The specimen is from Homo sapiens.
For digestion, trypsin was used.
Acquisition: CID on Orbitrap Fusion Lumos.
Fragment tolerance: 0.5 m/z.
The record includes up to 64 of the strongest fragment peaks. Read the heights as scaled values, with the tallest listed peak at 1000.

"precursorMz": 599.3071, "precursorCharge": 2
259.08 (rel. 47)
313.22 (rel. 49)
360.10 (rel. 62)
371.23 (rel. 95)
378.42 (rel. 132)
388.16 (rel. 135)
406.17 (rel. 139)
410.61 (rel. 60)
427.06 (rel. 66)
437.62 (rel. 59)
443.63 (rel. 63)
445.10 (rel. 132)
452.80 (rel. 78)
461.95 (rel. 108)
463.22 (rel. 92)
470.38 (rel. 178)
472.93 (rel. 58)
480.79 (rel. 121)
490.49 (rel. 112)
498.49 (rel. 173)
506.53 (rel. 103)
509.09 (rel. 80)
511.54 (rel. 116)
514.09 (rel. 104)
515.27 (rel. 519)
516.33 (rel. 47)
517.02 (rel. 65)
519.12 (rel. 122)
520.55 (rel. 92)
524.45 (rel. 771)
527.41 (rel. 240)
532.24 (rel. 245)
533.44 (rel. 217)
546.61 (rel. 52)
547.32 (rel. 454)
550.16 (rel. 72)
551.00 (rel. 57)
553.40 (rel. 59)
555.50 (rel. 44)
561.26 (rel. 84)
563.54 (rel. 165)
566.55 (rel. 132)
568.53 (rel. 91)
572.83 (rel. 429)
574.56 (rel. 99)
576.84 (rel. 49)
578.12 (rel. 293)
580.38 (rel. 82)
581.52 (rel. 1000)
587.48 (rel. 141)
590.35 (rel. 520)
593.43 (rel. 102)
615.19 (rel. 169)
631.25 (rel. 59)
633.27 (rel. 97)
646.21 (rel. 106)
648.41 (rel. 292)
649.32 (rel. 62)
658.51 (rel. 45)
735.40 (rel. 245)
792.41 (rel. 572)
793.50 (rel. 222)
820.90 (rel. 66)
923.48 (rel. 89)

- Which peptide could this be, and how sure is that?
  GSGGFGSTGK[+229.1629]N
Conf.: 0.99

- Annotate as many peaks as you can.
  b4 at 259.08 | b5-H2O at 388.16 | b5 at 406.17 | b6-H2O at 445.10 | b6 at 463.22 | y7++ at 470.38 | y9++ at 527.41 | b7-H2O at 532.24 | y3 at 547.32 | b7 at 550.16 | parent-H2O++ at 590.35 | y4-NH3 at 631.25 | b8-H2O at 633.27 | y4 at 648.41 | y4 M+1 at 649.32 | y5 at 735.40 | y6 at 792.41 | y6 M+1 at 793.50

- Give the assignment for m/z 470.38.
  What appears at m/z 470.38 is y7++, namely the last 7 residues (FGSTGKN), charge 2+.